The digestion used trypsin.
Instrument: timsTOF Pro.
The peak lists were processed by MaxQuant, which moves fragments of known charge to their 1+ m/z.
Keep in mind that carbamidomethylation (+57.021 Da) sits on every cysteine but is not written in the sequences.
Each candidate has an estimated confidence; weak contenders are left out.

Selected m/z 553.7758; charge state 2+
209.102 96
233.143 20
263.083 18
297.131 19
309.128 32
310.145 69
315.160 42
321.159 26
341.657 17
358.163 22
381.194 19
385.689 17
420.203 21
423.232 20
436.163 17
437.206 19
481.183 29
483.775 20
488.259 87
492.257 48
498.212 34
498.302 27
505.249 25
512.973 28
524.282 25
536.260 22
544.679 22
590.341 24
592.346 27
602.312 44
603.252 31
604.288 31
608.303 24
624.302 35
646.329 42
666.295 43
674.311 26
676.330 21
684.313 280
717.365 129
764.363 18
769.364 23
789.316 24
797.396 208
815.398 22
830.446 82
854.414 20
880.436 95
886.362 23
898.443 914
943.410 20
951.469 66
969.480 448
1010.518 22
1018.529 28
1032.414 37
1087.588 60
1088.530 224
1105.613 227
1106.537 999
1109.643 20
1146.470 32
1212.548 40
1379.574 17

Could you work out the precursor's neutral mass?
With 1.00728 as the proton mass, (m/z − 1.00728) × 2 = 1105.537 Da.

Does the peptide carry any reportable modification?
Nope.

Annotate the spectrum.
1106.537 (p) | 898.443 (y7) | 969.480 (y8) | 684.313 (y5) | 797.396 (y6) | 209.102 (b2) | 880.436 (y7-H2O) | 951.469 (y8-H2O) | 492.257 (b5-H2O) | 666.295 (y5-H2O) | 498.212 (y3) | 481.183 (y3-NH3) | 321.159 (y2-NH3) | 769.364 (b7) | 423.232 (b4)

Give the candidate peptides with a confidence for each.
HATLSVCYR
Match probability: 99%
Next best: n/a

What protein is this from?
Metastasis-associated protein MTA1 (Mta1, Q8K4B0), residues 62 to 70.

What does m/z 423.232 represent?
m/z 423.232 is due to b4, that is, the first 4 residues (HATL), charge 1+.

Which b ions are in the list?
b2, b4 and b7.

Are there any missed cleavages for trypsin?
No, none.